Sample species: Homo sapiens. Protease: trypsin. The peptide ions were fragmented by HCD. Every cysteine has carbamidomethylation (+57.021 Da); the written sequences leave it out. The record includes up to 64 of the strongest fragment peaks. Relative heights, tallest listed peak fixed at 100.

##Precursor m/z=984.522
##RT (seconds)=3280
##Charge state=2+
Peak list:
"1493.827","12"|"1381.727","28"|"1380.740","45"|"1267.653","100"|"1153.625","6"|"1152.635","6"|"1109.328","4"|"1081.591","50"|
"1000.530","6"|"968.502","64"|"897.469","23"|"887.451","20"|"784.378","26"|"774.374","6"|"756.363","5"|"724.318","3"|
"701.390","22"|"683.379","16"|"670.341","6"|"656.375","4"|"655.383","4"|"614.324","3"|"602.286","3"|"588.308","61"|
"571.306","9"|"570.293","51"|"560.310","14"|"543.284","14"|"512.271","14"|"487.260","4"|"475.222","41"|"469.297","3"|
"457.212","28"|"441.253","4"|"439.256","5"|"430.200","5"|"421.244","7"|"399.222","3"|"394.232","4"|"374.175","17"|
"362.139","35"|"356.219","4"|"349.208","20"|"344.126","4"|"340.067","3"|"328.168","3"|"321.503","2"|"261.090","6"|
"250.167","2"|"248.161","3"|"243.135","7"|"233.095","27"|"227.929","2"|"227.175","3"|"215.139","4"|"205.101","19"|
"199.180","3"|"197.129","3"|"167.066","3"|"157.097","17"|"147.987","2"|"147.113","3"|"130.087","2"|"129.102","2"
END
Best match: TMELLIN[Deamidated]AIAINSAYTTK
Conf.: 0.99
Calculated mass: 1967.0285 Da
Cleavages seen: 15 of 17
From protein: Plasma membrane calcium-transporting ATPase 2 (ATP2B2, Q01814)
Protein's organism: Homo sapiens
Measured neutral mass: 1967.029 Da
Identified fragments:
129.102 y1-H2O
130.087 y1-NH3
147.113 y1
199.180 int(LL-CO)
205.101 a2
215.139 int(EL-CO)
227.175 int(LL)
233.095 b2
243.135 int(EL)
248.161 y2
261.090 int(ME)
344.126 b3-H2O
349.208 y3
356.219 int(ELL)
362.139 b3
374.175 int(MEL)
457.212 b4-H2O
475.222 b4
487.260 int(MELL)
512.271 y4
560.310 a5
570.293 b5-H2O
588.308 b5
670.341 y6
683.379 b6-H2O
701.390 b6
784.378 y7
887.451 b8
897.469 y8
968.502 y9
1000.530 b9
1081.591 y10
1152.635 y11
1267.653 y12
1380.740 y13
1493.827 y14